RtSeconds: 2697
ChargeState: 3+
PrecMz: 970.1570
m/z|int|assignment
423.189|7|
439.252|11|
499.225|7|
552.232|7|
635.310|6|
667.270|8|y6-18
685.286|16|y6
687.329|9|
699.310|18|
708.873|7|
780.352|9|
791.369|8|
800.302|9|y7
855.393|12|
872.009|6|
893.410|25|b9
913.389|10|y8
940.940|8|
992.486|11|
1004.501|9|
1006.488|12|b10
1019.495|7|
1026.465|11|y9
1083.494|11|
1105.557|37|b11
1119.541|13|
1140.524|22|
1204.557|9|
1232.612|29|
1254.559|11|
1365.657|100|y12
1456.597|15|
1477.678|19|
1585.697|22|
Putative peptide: YAAISQDSGLVPIVEPEILLDGEHDID
Probability correct: 0.90
Other candidates: none close
PTMs: none
Elemental formula: C129H202N30O46
Calculated monoisotopic mass: 2907.4389 Da
Precursor error: +3.5 ppm
Share of listed intensity explained: 44%
Cleavages seen: 8 of 26
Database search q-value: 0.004

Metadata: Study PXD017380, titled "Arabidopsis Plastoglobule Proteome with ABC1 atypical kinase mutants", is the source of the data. The sample analysed here came from Arabidopsis thaliana. Experimental condition: strain: Col-0; time: 2.5 weeks growth; medium: soil, 16 hour photoperiod. The proteins were cleaved with trypsin. Mass spectrometer used: Q Exactive.